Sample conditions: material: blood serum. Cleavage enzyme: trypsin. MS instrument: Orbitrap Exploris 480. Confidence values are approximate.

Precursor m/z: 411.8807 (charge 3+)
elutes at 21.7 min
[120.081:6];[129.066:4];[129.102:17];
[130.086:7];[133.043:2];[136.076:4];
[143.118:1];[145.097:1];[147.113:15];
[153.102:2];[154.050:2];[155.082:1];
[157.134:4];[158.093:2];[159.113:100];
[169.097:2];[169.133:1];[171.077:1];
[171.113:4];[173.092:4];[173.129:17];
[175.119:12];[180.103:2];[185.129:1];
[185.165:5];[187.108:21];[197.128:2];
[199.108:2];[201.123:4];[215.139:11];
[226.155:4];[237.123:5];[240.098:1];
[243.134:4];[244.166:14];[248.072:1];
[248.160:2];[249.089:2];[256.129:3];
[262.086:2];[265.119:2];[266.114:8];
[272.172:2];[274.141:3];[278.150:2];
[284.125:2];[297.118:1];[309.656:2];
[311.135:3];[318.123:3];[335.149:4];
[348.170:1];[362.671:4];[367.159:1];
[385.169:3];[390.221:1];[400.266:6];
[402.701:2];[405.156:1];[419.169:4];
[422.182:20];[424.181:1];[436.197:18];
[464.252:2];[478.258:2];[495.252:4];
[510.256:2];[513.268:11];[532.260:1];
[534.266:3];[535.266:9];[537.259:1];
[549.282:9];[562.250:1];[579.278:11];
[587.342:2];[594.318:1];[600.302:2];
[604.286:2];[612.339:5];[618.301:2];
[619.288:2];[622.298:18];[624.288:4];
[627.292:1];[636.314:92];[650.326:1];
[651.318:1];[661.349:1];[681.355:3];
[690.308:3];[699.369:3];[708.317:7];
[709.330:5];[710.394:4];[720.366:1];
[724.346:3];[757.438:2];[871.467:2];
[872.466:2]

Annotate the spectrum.
- 175.119: y1
- 335.149: y2
- 422.182: y3
- 535.266: y4
- 622.298: y5
- 226.155: b2
- 513.268: b5
- 612.339: b6
- 699.369: b7
- 158.093: y1-NH3
- 318.123: y2-NH3
- 405.156: y3-NH3
- 604.286: y5-H2O
- 402.701: y7-H2O^2
- 495.252: b5-H2O
- 681.355: b7-H2O
- 133.043: Imm-C(cam)

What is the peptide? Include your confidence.
KPGETVSLSC[+57.0215]R
Match probability: 0.99